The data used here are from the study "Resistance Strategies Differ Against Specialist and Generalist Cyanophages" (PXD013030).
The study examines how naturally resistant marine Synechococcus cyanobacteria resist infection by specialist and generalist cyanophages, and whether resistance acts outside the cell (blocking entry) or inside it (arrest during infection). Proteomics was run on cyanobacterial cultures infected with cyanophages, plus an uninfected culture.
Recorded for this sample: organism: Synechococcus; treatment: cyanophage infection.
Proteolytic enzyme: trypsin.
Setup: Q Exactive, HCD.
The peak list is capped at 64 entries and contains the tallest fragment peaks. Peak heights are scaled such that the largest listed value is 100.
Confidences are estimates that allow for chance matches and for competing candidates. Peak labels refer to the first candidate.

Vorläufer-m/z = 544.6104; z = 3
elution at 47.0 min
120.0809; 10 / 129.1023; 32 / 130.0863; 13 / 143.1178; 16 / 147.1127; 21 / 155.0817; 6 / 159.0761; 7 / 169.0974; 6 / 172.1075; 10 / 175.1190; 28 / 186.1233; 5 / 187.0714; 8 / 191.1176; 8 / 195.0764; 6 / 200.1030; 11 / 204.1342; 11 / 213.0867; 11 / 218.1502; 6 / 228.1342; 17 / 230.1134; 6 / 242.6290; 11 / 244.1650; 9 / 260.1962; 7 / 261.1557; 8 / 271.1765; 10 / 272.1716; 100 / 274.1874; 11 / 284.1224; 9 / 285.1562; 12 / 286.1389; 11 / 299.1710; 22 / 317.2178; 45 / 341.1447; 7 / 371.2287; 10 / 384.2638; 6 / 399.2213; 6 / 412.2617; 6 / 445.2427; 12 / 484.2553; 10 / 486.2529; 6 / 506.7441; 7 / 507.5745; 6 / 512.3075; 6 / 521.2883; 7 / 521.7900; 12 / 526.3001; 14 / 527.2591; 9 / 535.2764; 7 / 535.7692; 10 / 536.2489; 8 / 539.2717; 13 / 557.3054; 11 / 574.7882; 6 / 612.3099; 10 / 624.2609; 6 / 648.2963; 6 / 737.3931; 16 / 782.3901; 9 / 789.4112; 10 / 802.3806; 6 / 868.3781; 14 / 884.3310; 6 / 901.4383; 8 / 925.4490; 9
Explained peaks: 175.12 [y1], 272.17 [y2], 484.26 [y4], 242.63 [y4²⁺], 612.31 [y6], 737.39 [b7], 539.27 [b11²⁺], 574.79 [b12²⁺], 284.12 [int(DAP)], 341.14 [int(DAPG)]
Suggested sequence: KVVHSDAPGEGAPDPR
Probability: 85%
Mods: none
Molecular formula: C69H110N22O24
Calculated monoisotopic mass: 1630.8063 Da
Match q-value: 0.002
Peptide ends: one end was not made by the enzyme
Order taken from the database: K1-A7, P8-E10, P13-D14